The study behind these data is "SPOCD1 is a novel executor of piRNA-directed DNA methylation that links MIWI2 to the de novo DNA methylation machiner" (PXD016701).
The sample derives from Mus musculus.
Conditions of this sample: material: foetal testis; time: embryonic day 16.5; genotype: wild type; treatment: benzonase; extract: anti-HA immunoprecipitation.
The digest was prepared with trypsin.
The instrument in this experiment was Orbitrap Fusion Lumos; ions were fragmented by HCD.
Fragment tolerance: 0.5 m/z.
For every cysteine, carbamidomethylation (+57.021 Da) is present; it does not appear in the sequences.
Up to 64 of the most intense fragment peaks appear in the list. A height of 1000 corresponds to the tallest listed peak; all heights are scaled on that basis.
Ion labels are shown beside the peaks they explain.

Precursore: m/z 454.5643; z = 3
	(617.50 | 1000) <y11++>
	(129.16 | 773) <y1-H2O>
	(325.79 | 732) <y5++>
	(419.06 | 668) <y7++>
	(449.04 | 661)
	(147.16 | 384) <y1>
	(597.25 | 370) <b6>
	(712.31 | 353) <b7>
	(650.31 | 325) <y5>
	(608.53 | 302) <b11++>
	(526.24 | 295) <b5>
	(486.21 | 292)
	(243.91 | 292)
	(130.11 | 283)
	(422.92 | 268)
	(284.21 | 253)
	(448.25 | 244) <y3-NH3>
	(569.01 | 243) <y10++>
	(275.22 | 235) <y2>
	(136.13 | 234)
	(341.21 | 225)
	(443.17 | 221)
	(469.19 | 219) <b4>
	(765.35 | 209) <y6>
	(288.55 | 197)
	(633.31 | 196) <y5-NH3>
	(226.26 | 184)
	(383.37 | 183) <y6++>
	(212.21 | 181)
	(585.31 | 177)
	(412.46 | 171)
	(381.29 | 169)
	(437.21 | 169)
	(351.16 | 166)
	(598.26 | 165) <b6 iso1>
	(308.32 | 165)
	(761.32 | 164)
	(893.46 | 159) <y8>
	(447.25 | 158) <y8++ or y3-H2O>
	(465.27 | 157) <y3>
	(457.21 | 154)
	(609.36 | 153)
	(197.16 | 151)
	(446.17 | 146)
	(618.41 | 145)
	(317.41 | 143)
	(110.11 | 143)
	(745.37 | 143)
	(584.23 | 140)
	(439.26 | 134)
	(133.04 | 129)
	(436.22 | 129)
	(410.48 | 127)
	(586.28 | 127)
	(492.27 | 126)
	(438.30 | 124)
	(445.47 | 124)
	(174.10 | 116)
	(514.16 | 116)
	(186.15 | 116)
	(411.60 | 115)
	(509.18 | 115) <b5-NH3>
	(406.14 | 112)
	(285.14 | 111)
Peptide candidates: {"KPNEGADGQW(kyn)KK": "90%"}
Precursor error: -1.8 ppm | Protein match: SERPINE1 mRNA-binding protein 1 (Serbp1, Q9CY58) | Position in protein: 309-320